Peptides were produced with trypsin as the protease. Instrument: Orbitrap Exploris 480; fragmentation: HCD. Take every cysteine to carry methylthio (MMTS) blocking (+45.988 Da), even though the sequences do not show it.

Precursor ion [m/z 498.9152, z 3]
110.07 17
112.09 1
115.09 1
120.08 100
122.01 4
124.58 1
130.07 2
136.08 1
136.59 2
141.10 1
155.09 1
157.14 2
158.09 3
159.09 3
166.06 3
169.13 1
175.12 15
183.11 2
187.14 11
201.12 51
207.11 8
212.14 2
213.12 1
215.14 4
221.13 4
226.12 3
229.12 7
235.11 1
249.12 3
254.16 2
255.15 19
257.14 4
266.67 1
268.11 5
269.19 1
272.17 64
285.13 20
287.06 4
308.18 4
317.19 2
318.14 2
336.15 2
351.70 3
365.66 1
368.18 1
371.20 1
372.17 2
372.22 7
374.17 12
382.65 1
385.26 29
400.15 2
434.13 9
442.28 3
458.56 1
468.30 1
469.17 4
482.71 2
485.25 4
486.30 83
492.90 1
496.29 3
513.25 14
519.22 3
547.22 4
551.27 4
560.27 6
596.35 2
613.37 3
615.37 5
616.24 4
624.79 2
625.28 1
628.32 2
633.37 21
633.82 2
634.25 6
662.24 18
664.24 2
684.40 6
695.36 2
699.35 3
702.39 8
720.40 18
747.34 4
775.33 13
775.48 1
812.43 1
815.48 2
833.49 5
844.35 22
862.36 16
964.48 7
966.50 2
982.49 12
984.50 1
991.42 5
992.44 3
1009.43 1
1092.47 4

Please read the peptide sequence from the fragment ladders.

With a charge of 3+, the precursor at m/z 498.9152 amounts to 1493.724 Da as a neutral molecule.

From a start of water plus a proton (19.018), the y ions read from the C-terminal end:
y1 175.12: +156.10 = R
y2 272.17: +97.05 = P
y3 385.26: +113.09 = L/I
y4 486.30: +101.04 = T
y5 633.37: +147.07 = F
y6 720.40: +87.03 = S
y7 833.49: +113.09 = L/I
y8 982.49: +149.00 = C(+45.99)
The whole peptide (MH+) lies 512.24 above the last y ion, matching a stretch of undetermined residues

b ladder (N-terminus first), start = proton (1.007):
b2 229.12: +228.11 = maybe D + L/I, or E + V, or M + P; order not shown
b4 513.25: +284.13 = maybe F + H; order not shown
b5 662.24: +148.99 = C(+45.99)
b6 775.33: +113.09 = L/I
b7 862.36: +87.03 = S
b8 1009.43: +147.07 = F

Reading, N- to C-terminus: [228.11 Da][284.13 Da]CLSFTLPR (unresolved stretches are given as masses). Each L may be isoleucine.

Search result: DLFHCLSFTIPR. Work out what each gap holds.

228.11: DL, 228.111 by calculation
284.13: FH, 284.127 by calculation
Calculated mass 1493.716 Da; observed 1493.724 Da.

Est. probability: 0.99
Assignments:
immonium F	120.08
y4	486.30
y2	272.17
a2	201.12
y3	385.26
b7-H2O	844.35
y5	633.37
internal FH	285.13
y2-NH3	255.15
b5	662.24
y6	720.40
immonium H	110.07
b7	862.36
y1	175.12
b4	513.25
b6	775.33
y8	982.49
internal TI-CO	187.14
internal FHC	434.13
internal SF-CO	207.11
y6-H2O	702.39
b2	229.12
y8-H2O	964.48
a5	634.25
y9 2+	560.27
y7	833.49
y5-H2O	615.37
b8-H2O	991.42
b9-H2O	1092.47
internal FH-CO	257.14
a6	747.34
a4	485.25
internal HC	287.06
y9-H2O 2+	551.27
internal FT-CO	221.13
internal TI	215.14
internal LFHC	547.22
y5-H2O 2+	308.18
internal FT	249.12
y1-NH3	158.09
y6-H2O 2+	351.70
y7-H2O	815.48
y5 2+	317.19
y2 2+	136.59
y2-H2O	254.16
internal HCL	400.15
internal SF	235.11
immonium R-NH3	112.09
y4-H2O	468.30
b8	1009.43
prec-H2O 3+	492.90